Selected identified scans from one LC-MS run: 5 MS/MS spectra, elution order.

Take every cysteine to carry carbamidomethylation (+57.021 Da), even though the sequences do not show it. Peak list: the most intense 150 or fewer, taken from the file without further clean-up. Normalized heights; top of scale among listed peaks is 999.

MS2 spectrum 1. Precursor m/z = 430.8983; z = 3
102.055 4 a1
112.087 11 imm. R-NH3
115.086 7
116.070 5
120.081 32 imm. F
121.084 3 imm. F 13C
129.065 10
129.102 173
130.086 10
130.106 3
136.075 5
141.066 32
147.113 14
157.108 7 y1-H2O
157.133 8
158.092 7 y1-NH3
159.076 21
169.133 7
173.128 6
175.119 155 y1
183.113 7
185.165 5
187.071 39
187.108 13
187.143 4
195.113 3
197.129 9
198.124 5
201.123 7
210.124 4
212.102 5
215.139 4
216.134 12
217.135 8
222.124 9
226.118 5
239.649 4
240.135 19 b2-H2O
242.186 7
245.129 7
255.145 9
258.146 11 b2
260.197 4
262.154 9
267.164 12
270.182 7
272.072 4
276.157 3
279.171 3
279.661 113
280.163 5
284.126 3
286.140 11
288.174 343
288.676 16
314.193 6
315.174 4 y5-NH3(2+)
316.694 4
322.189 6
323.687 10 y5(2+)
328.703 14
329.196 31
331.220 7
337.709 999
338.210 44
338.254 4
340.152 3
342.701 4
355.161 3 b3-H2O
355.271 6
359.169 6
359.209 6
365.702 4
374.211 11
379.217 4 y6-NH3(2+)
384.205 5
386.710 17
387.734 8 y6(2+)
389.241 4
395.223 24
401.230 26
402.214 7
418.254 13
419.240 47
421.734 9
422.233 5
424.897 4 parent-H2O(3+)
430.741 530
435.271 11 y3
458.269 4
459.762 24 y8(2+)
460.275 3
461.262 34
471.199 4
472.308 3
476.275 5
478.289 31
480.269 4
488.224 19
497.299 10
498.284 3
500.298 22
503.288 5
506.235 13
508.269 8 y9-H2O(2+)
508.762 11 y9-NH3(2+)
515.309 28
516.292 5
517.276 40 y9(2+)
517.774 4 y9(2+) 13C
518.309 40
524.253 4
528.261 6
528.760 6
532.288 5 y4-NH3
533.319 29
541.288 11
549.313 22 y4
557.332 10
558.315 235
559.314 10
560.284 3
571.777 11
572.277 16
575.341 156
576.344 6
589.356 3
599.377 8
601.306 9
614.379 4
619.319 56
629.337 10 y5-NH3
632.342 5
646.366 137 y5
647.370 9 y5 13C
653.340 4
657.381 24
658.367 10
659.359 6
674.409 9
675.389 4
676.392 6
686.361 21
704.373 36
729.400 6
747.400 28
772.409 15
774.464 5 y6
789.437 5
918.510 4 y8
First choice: EKDGSKPNFLR - 0.90

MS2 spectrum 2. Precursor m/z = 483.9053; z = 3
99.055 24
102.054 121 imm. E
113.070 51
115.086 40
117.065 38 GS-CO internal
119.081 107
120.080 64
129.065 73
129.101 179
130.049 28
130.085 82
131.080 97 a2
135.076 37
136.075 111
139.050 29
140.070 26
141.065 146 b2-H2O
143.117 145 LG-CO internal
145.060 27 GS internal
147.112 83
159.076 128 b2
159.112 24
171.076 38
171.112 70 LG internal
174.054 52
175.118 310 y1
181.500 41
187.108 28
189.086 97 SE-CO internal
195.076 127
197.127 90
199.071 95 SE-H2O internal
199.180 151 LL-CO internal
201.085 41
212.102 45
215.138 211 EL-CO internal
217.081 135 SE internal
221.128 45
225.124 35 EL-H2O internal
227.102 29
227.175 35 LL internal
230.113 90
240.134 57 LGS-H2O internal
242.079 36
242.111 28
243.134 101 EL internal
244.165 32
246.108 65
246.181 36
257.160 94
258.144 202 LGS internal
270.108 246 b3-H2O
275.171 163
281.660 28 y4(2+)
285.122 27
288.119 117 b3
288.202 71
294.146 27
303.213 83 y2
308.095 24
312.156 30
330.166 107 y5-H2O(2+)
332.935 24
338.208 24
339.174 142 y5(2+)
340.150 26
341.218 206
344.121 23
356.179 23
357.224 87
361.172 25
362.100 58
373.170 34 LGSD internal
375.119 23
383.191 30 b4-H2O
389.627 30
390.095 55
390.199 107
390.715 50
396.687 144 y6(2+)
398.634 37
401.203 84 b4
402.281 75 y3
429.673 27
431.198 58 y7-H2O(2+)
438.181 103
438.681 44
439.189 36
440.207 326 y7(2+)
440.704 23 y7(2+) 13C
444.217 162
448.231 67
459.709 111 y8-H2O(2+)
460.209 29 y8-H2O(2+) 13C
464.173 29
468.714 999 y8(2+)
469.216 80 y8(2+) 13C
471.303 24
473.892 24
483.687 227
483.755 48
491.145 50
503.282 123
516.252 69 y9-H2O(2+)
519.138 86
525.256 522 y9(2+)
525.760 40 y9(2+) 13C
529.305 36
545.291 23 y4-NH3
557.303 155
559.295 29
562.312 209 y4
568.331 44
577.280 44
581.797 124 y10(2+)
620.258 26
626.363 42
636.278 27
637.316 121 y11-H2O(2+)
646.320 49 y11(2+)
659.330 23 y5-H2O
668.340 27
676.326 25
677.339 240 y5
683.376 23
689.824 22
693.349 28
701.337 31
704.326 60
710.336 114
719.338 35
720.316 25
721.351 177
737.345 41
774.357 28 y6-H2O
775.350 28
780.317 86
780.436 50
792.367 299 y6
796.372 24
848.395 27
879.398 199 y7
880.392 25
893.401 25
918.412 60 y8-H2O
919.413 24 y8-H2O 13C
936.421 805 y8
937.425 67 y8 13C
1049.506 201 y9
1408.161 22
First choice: ASELLGSDDCVKR - 0.99

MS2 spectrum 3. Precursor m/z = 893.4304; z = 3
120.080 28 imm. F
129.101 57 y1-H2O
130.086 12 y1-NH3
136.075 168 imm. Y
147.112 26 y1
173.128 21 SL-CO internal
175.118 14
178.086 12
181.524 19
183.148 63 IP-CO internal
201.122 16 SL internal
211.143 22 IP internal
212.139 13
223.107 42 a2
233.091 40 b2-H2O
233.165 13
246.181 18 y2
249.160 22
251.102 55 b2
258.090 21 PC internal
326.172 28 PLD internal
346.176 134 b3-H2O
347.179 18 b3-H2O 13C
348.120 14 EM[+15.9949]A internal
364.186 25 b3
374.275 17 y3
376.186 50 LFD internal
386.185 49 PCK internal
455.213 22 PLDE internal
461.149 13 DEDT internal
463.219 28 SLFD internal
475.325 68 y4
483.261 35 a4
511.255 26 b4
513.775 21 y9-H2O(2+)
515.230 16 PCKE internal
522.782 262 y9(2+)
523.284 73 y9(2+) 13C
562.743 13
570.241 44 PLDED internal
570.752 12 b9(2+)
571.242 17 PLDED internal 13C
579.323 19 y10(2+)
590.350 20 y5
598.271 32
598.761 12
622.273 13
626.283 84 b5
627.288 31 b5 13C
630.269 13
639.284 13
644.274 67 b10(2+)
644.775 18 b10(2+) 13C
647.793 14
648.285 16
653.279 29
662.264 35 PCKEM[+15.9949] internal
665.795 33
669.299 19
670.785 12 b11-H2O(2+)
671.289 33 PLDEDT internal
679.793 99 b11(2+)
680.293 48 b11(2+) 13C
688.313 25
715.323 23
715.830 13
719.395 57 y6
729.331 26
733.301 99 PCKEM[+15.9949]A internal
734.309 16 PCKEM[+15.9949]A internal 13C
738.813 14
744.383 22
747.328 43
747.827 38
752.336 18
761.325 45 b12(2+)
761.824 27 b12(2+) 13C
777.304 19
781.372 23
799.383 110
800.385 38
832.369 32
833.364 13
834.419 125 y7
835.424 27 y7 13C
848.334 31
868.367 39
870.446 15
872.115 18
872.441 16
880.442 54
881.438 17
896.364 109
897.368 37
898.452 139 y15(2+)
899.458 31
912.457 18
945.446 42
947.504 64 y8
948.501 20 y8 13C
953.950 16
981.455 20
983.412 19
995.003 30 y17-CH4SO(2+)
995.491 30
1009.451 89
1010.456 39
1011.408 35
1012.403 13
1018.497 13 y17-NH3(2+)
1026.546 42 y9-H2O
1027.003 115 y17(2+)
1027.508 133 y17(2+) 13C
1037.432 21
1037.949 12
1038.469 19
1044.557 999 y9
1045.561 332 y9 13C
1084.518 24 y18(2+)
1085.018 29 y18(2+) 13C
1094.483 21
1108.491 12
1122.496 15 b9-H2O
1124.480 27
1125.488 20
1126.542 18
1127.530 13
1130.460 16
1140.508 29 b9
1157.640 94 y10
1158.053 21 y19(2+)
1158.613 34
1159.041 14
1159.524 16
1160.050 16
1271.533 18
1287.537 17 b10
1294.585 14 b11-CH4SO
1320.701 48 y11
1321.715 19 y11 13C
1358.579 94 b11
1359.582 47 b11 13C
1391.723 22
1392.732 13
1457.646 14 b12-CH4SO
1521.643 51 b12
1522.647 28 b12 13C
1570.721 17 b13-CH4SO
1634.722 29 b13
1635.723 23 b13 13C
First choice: YSLFDPCKEM[+15.9949]AYIPLDEDTKVK - 0.99

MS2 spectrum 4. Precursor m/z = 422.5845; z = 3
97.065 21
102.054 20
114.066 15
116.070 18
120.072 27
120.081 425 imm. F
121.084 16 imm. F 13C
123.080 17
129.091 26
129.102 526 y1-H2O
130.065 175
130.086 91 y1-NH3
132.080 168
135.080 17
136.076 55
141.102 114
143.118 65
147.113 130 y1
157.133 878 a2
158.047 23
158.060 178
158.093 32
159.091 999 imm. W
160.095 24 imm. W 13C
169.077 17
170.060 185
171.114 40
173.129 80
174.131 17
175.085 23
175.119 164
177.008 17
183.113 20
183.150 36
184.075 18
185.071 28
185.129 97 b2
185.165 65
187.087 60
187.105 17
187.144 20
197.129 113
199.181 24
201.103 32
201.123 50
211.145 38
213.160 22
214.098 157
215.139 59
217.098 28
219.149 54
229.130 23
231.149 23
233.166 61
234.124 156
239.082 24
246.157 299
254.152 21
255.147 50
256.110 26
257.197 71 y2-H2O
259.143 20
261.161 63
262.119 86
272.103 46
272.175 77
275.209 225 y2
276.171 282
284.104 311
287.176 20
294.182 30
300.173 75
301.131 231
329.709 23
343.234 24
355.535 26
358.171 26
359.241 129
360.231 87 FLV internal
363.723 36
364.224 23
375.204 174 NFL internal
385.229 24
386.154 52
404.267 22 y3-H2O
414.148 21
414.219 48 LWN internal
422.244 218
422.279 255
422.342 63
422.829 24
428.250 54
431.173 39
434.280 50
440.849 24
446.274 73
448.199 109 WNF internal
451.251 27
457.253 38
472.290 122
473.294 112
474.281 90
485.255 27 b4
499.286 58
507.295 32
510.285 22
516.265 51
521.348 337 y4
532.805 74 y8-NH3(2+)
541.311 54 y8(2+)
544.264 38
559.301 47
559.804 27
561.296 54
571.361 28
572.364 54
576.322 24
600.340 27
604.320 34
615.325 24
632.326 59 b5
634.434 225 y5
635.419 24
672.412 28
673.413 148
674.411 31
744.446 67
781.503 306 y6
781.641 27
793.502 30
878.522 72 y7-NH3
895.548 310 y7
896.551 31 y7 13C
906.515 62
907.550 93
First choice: ALWNFLVFKK - 0.99

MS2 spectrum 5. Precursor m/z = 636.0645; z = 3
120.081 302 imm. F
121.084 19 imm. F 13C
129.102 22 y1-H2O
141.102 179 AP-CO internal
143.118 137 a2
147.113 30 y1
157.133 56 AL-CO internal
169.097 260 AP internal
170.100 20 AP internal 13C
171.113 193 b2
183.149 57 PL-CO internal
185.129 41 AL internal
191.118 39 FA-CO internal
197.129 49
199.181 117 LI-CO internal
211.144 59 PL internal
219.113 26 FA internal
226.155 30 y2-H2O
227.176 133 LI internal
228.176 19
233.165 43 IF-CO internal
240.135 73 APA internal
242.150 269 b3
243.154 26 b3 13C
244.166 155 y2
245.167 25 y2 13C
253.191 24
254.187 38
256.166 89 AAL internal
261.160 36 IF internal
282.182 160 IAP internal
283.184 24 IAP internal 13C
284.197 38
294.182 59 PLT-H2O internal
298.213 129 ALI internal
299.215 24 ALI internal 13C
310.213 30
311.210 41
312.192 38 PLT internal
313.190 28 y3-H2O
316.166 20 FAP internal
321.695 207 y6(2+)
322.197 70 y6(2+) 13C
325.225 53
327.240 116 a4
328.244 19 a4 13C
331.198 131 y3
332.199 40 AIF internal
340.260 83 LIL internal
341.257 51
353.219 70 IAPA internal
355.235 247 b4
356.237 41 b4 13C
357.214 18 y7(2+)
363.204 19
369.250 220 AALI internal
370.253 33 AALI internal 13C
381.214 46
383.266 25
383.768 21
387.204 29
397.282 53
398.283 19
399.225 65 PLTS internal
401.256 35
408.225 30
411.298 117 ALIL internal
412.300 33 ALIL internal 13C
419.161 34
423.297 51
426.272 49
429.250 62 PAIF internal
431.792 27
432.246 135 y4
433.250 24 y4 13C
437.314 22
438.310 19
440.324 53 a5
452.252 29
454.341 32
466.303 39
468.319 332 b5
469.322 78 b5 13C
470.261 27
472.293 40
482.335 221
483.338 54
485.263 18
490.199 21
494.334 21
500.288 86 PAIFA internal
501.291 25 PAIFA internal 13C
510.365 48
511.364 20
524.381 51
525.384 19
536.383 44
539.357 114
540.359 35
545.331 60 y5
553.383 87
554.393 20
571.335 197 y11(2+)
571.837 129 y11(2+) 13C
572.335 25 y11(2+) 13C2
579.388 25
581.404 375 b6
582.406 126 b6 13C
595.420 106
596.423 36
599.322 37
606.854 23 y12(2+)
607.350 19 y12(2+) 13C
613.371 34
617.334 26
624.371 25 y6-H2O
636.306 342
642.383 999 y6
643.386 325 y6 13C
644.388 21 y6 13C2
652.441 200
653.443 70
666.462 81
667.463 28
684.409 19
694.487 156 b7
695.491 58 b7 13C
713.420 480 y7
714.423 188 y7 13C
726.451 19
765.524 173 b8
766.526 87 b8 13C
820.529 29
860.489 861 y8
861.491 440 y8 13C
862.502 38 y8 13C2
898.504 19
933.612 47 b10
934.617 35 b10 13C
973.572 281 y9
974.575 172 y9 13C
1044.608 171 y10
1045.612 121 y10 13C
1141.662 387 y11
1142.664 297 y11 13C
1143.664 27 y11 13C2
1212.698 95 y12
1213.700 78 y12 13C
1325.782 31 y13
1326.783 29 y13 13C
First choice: VAALILIAPAIFAPLTSPK - 0.99

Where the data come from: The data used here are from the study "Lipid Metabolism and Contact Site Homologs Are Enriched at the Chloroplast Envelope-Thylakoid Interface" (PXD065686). The sample was prepared from Lathyrus oleraceus. Proteolysis was carried out with trypsin. Mass spectrometer used: Orbitrap Eclipse.